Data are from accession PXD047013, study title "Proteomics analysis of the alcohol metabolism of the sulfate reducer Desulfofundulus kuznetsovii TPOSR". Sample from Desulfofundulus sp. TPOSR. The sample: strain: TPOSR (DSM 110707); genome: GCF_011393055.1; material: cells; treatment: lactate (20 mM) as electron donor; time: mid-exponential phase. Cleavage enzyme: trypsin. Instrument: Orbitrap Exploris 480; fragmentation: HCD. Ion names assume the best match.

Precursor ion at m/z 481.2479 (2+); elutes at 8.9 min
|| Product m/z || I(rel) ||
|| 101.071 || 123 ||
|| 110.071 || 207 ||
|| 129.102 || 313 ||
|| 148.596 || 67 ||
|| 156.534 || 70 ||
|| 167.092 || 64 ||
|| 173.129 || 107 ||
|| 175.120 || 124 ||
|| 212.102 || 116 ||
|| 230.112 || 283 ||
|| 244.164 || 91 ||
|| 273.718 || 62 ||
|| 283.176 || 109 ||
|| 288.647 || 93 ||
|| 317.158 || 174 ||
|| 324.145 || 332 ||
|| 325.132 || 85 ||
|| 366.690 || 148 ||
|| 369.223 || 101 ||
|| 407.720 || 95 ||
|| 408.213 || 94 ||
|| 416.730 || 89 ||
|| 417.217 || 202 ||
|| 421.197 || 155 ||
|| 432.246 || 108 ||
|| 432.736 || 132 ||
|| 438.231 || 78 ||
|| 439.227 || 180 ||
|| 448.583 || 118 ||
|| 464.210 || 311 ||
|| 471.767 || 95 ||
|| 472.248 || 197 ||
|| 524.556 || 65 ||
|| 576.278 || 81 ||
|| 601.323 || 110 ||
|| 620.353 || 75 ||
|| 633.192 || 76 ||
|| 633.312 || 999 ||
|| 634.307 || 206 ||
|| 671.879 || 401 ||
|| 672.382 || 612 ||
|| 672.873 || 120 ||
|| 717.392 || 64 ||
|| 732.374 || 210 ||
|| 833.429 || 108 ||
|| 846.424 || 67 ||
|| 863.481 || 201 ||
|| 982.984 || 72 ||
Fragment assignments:
* 175.120 = y1
* 439.227 = y3
* 576.278 = y4
* 288.647 = y4++
* 633.312 = y5
* 317.158 = y5++
* 732.374 = y6
* 366.690 = y6++
* 833.429 = y7
* 417.217 = y7++
* 230.112 = b3
* 408.213 = y7-H2O++
* 212.102 = b3-H2O
* 101.071 = a2
* 472.248 = precursor-H2O++
* 110.071 = Imm-H
Proposed peptide: GATVGHYTR
Match confidence: 99%
Elemental formula: C41H64N14O13 | Calculated mass: 960.4777 Da | Precursor mass error: +3.7 ppm | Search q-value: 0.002